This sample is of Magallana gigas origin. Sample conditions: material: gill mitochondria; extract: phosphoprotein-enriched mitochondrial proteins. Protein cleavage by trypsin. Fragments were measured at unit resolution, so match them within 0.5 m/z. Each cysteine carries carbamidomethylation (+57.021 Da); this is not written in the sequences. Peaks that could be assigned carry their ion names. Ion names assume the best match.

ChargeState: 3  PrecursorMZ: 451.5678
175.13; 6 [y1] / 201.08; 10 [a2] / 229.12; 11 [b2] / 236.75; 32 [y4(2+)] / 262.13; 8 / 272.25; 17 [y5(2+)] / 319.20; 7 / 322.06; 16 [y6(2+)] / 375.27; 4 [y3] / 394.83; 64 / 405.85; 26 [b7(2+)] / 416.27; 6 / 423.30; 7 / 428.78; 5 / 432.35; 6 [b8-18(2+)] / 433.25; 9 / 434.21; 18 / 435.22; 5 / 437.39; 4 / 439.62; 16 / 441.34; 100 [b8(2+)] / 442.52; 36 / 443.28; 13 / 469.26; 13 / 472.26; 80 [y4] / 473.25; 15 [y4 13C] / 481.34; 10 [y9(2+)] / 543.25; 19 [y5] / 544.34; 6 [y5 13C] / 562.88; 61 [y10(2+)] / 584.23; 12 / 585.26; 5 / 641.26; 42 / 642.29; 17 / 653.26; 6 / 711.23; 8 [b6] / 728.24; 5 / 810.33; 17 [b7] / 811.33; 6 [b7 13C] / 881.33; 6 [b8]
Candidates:
  DLYTSMVAPSLR [0.99]
Chemical formula: C59H97N15O19S
Monoisotopic mass: 1351.6806 Da
Matched intensity: 61%
Bond coverage: 7 of 11
Order taken from the database: D1-L2, T4-M6, S10-L11